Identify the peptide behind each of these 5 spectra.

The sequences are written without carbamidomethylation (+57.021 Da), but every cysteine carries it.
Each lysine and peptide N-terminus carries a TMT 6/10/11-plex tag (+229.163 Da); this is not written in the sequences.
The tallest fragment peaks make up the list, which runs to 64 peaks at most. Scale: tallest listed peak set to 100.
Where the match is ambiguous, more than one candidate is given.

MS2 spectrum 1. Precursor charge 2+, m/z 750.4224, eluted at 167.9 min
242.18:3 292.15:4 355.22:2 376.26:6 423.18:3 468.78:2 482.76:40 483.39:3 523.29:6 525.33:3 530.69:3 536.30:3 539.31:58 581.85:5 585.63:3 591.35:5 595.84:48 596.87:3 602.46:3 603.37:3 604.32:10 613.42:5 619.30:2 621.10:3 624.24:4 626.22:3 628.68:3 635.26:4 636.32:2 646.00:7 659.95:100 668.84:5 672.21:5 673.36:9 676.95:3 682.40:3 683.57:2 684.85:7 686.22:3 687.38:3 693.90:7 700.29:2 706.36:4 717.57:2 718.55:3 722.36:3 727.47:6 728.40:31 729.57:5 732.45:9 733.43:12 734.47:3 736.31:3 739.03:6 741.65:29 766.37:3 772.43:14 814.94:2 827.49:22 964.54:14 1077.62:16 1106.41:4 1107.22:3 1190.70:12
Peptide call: VAVNDVHLLQY
How sure: confident
Error: -2.9 ppm; Order not shown by the fragments: V1-D5, Q10-Y11
Peak assignments:
m/z 539.31: b8^2+
m/z 482.76: b7^2+
m/z 728.40: b5
m/z 827.49: b6
m/z 1077.62: b8
m/z 964.54: b7
m/z 772.43: y6
m/z 1190.70: b9
m/z 673.36: y5
m/z 536.30: y4

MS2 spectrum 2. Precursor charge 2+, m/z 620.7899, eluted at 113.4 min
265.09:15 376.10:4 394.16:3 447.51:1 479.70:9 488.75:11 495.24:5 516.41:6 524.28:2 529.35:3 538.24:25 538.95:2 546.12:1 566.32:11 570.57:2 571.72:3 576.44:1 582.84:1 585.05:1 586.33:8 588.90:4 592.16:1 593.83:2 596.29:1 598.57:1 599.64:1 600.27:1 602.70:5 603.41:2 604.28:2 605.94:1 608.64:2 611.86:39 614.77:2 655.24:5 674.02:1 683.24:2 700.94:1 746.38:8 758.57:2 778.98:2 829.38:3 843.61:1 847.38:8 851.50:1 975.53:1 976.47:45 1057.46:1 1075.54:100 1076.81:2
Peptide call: ENICTEVM[Oxidation]
How sure: probable
Error: -2.1 ppm; Organism: Rattus norvegicus; Order not shown by the fragments: E1-I3
Peak assignments:
m/z 1075.54: b7
m/z 976.47: b6
m/z 746.38: b4
m/z 586.33: b3
m/z 655.24: y5
m/z 394.16: y3

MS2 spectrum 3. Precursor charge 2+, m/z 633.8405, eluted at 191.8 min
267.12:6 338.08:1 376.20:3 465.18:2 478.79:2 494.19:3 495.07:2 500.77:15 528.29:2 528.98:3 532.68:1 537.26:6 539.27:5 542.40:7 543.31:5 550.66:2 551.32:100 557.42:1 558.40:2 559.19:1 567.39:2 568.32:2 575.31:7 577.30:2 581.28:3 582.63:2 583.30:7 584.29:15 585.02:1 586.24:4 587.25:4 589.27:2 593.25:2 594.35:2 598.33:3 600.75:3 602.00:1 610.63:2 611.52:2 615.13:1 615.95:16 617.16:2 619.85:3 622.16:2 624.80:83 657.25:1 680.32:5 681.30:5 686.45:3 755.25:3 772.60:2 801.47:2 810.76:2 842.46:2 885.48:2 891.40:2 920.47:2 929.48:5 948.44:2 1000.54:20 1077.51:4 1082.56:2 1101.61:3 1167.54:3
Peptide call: LTLEDQATF
How sure: probable
Error: -3.3 ppm; Organism: Rattus norvegicus; Order not shown by the fragments: L1-E4
Peak assignments:
m/z 1000.54: b7
m/z 267.12: y2
m/z 929.48: b6
m/z 686.45: b4
m/z 1101.61: b8
m/z 801.47: b5

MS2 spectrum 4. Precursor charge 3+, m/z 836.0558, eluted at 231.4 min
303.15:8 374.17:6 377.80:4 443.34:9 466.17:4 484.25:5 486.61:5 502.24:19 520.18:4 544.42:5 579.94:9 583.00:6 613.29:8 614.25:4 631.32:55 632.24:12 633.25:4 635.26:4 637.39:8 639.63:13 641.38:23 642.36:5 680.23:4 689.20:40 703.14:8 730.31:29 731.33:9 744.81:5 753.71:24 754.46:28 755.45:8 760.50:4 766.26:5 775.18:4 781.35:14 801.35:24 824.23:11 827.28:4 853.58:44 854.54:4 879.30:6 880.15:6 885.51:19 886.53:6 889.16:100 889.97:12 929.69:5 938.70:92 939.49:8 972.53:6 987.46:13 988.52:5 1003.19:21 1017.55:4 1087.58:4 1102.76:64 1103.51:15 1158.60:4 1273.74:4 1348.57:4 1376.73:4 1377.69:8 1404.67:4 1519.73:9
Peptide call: SPNIIMSDADMDWAVEQAHF
How sure: confident
Error: -2.1 ppm; Organism: Rattus norvegicus; Order not shown by the fragments: S1-I4, D10-M11, W13-E16, H19-F20
Peak assignments:
m/z 754.46: b5
m/z 641.38: b4
m/z 885.51: b6
m/z 502.24: y4
m/z 987.46: y8
m/z 1519.73: b12
m/z 613.29: y5-18
m/z 303.15: y2
m/z 374.17: y3
m/z 972.53: b7
m/z 886.53: b6 iso1
m/z 1404.67: b11
m/z 614.25: y5-17
m/z 1348.57: y11
m/z 1158.60: b9
m/z 1087.58: b8

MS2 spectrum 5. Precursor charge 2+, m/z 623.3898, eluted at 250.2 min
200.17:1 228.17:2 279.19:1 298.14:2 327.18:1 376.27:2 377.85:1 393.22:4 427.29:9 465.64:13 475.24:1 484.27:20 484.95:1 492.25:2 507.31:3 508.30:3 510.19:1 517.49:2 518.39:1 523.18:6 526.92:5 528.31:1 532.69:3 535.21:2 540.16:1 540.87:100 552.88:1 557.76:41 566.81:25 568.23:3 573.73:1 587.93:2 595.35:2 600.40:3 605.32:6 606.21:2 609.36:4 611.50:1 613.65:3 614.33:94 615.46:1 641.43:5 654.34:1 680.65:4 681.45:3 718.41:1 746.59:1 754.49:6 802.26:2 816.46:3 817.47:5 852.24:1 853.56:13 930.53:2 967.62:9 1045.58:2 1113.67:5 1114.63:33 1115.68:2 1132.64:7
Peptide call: VQAILVNIF
How sure: probable
Error: -3.6 ppm; Organism: Rattus norvegicus; Order not shown by the fragments: V1-I4, I8-F9
Peak assignments:
m/z 853.56: b6
m/z 967.62: b7
m/z 754.49: b5
m/z 641.43: b4
m/z 393.22: y3
m/z 475.24: y4-17

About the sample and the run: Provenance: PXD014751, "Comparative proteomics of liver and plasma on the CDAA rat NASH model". Sample origin: Rattus norvegicus. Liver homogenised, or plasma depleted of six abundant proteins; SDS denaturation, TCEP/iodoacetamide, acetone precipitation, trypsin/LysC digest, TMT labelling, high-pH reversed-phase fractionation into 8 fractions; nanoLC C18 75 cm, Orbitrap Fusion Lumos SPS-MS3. Sample details: strain: Han Wistar (RjHan:WI); time: 12 weeks on diet; diet: CDAA and CSAA animals mixed in one TMT plex. Proteins were proteolysed with trypsin. Spectra were acquired by CID fragmentation; the instrument was Orbitrap Fusion Lumos.